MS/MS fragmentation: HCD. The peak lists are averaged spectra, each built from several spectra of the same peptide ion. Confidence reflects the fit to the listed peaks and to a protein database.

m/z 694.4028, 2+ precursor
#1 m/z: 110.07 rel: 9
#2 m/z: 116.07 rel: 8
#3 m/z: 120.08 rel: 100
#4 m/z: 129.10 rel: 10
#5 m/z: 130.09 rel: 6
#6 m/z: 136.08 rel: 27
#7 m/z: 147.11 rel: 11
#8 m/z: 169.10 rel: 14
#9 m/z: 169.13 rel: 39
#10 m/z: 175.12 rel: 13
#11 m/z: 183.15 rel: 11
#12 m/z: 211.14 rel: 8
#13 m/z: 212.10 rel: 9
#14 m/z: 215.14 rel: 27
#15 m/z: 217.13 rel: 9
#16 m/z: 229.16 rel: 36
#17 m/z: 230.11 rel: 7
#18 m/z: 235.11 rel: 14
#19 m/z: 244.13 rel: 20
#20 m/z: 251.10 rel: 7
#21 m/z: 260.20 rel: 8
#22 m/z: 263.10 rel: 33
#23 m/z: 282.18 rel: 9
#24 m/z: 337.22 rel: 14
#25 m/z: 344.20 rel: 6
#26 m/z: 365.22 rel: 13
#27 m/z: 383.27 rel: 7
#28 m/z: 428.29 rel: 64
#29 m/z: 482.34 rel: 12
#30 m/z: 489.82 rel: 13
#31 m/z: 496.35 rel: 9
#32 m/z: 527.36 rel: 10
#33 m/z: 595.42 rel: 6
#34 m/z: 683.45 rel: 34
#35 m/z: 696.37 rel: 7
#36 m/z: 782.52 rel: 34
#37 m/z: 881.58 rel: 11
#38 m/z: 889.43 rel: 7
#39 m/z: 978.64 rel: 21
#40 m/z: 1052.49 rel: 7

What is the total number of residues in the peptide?
Peptide length = 13 residues.

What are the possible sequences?
#1 FDFPVVGVVPAIK | 99%

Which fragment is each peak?
120.08 → Imm-F
129.10 → y1-H2O
130.09 → y1-NH3
147.11 → y1
169.10 → PA internal
235.11 → a2
260.20 → y2
263.10 → b2
282.18 → PAI internal
344.20 → FPV internal
428.29 → y4
489.82 → y10^2+
527.36 → y5
683.45 → y7
782.52 → y8
881.58 → y9
978.64 → y10

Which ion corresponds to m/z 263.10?
That peak, m/z 263.10, is b2: the first 2 residues (FD), charge 1+.

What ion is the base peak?
m/z 120.08: Imm-F, the immonium ion of phenylalanine.

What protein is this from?
Glutamate racemase (murI, P22634), residues 107 to 119.

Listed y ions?
y1, y2, y4, y5, y7, y8, y9 and y10.